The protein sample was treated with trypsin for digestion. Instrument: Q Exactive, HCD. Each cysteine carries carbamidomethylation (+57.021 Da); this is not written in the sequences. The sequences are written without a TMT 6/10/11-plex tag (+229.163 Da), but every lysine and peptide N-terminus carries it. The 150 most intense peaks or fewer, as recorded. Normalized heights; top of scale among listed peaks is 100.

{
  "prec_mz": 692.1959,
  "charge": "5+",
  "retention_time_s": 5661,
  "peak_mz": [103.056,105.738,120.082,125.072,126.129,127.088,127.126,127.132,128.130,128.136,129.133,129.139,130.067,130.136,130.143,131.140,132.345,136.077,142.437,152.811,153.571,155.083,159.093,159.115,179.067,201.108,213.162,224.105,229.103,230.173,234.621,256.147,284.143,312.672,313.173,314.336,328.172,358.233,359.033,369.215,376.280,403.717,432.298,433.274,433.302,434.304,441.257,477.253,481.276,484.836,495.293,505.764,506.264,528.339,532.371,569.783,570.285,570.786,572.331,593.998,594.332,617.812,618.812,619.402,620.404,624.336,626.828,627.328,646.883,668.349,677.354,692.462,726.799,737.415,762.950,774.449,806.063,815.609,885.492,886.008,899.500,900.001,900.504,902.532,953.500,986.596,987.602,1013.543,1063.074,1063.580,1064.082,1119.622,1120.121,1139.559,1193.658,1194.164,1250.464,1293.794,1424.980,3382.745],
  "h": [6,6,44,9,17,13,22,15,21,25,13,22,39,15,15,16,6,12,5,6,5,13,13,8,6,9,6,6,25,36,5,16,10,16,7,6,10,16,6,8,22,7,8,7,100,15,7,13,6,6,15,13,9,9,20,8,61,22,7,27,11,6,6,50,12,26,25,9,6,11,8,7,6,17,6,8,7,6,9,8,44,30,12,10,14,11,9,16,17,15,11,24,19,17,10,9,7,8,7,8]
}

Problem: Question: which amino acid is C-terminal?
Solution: K = lysine.

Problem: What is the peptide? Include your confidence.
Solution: QHEITDGEITSKPMVLFLGPWSVGK (prob. 99%)

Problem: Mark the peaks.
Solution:
| m/z | ion |
|---|---|
| 120.082 | F immonium |
| 126.129 | reporter |
| 127.088 | int(GP-CO) |
| 127.126 | reporter |
| 127.132 | reporter |
| 128.130 | reporter |
| 128.136 | reporter |
| 129.133 | reporter |
| 129.139 | reporter |
| 130.136 | reporter |
| 130.143 | reporter |
| 131.140 | reporter |
| 155.083 | int(GP) |
| 159.093 | W immonium |
| 201.108 | int(PM-CO) |
| 213.162 | int(VL) |
| 229.103 | int(PM) |
| 230.173 | cleaved tag |
| 256.147 | int(PW-CO) |
| 284.143 | int(PW) |
| 312.672 | b3²⁺ |
| 313.173 | b3²⁺ 13C |
| 328.172 | int(PMV) |
| 358.233 | b1 |
| 369.215 | b4²⁺ |
| 376.280 | y1 |
| 433.302 | y2 |
| 434.304 | y2 13C |
| 441.257 | int(PMVL) |
| 477.253 | b6²⁺ |
| 495.293 | b2 |
| 505.764 | b7²⁺ |
| 506.264 | b7²⁺ 13C |
| 532.371 | y3 |
| 570.285 | b8²⁺ |
| 570.786 | b8²⁺ 13C |
| 619.402 | y4 |
| 620.404 | y4 13C |
| 624.336 | b3 |
| 626.828 | b9²⁺ |
| 627.328 | b9²⁺ 13C |
| 668.349 | b10-H2O²⁺ |
| 677.354 | b10²⁺ |
| 737.415 | b4 |
| 899.500 | b12²⁺ |
| 900.001 | b12²⁺ 13C |
| 900.504 | b12²⁺ 13C2 |
| 902.532 | y6 |
| 953.500 | b6 |
| 1013.543 | b14²⁺ |
| 1063.074 | b15²⁺ |
| 1063.580 | b15²⁺ 13C |
| 1064.082 | b15²⁺ 13C2 |
| 1119.622 | b16²⁺ |
| 1120.121 | b16²⁺ 13C |
| 1139.559 | b8 |